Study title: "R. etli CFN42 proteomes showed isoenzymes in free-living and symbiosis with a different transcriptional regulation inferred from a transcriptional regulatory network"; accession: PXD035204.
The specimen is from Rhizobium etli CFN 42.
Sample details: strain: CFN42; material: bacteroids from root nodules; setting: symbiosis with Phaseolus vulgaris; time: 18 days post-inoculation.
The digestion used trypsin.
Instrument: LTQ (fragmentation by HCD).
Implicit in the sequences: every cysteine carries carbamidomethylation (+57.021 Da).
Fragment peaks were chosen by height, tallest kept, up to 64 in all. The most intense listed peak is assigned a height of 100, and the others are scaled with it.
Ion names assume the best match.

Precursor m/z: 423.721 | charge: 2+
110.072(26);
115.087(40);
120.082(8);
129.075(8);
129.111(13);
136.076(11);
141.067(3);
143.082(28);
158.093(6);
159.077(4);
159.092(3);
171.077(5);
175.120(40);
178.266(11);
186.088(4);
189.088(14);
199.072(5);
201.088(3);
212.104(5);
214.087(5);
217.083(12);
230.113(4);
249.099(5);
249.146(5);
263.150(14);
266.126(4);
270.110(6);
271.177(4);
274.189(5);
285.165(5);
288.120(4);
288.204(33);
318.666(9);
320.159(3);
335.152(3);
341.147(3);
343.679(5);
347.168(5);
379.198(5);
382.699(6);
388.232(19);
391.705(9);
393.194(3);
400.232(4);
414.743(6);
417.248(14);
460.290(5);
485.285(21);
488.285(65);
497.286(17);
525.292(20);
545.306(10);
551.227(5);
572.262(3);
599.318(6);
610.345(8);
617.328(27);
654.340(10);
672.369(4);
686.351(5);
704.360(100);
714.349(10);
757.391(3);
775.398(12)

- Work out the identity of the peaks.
  175.120 -> y1; 288.204 -> y2; 417.248 -> y3; 488.285 -> y4; 617.328 -> y5; 704.360 -> y6; 775.398 -> y7; 143.082 -> b2; 230.113 -> b3; 158.093 -> y1-NH3; 271.177 -> y2-NH3; 599.318 -> y5-H2O; 686.351 -> y6-H2O; 343.679 -> y6-H2O++; 757.391 -> y7-H2O; 379.198 -> y7-H2O++; 212.104 -> b3-H2O; 341.147 -> b4-H2O; 115.087 -> a2; 141.067 -> AS-H2O internal; 159.077 -> AS internal; 189.088 -> SE-CO internal; 199.072 -> SE-H2O internal; 201.088 -> EA internal; 217.083 -> SE internal; 270.110 -> ASE-H2O internal; 288.120 -> ASE internal

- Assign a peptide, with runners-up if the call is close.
  AASEAEIR
Certainty: very high

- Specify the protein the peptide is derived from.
  Uncharacterized protein (RHE_CH03245, Q2K577), residues 28 to 35.

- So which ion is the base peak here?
  The ion at m/z 704.360 is y6, corresponding to the last 6 residues (SEAEIR), charge 1+.

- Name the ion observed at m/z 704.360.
  The m/z 704.360 peak is y6, meaning the last 6 residues (SEAEIR), charge 1+.

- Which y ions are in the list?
  y1, y2, y3, y4, y5, y6 and y7.